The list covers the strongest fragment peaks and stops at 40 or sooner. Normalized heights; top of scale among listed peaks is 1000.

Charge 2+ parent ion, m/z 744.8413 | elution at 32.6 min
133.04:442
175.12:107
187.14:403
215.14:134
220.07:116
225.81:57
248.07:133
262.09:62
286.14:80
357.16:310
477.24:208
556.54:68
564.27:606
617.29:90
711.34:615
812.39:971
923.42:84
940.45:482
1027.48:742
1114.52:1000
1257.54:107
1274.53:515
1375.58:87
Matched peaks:
175.12 → y(1)
477.24 → y(4)
564.27 → y(5)
711.34 → y(6)
812.39 → y(7)
940.45 → y(8)
1027.48 → y(9)
1114.52 → y(10)
1274.53 → y(11)
1375.58 → y(12)
215.14 → b(2)
923.42 → y(8)-NH3
1257.54 → y(11)-NH3
357.16 → b(3)-H2O
187.14 → a(2)
220.07 → internal-C[Carbamidomethyl]S-CO
248.07 → internal-C[Carbamidomethyl]S
262.09 → internal-TC[Carbamidomethyl]
133.04 → imm. C(cam)
Proposed peptide: LTC[Carbamidomethyl]SSQTFSSNTR, 0.99
Theoretical neutral mass: 1487.6675 Da | Mass error: +0.4 ppm | Bond coverage: 10 of 12 | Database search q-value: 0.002 | Protein match: DOMON domain-containing protein (LOC101262042, A0A3Q7I3M8) | Location: 26-38 | Observed mass: 1487.668 Da

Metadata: The sample derives from Solanum lycopersicum. Conditions of this sample: strain: Micro-Tom; material: stamens from 10 mm floral buds. The protein sample was treated with trypsin for digestion. Tandem mass spectra were obtained on Q Exactive.